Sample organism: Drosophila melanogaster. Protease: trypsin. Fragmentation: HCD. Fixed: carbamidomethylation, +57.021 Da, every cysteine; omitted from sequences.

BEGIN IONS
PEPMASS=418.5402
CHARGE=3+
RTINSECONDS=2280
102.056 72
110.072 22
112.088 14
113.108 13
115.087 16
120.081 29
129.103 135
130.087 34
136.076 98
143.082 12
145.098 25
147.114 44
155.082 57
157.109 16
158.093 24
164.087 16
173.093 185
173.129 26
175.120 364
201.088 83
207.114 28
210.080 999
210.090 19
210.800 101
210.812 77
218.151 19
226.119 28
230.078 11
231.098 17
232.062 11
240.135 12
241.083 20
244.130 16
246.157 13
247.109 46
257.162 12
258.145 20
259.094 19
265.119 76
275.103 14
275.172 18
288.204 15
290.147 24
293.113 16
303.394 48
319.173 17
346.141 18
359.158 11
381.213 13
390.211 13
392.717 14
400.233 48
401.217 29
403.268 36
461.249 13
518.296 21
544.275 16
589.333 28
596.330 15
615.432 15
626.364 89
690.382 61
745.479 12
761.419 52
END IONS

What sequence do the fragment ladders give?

Converting the precursor at m/z 418.5402 (3+) to neutral mass gives 1252.599 Da.

Reading the y ions from the C-terminus, with water plus a proton (19.018) as the start:
y1 147.114: +128.096 = K
y2 275.172: +128.058 = Q
y3 403.268: +128.096 = K
y4 518.296: +115.028 = D
y5 589.333: +71.037 = A
y6 690.382: +101.049 = T
y7 761.419: +71.037 = A
End of the y ladder to MH+: 492.19 = a gap that this step does not resolve

From these steps alone: [492.19 Da]ATADKQK.

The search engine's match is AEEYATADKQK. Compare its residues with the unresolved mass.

AEEY accounts for the 492.19 gap (calc. 492.186).
The peptide's calculated mass is 1252.594 Da.

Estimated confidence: confident
Annotated peaks: 102.06: imm. E, 129.10: y1-H2O, 130.09: y1-NH3, 136.08: imm. Y, 147.11: y1, 173.09: a2, 201.09: b2, 257.16: y2-H2O, 258.15: y2-NH3, 275.17: y2, 381.21: y7^2+, 403.27: y3, 518.30: y4, 589.33: y5, 690.38: y6, 761.42: y7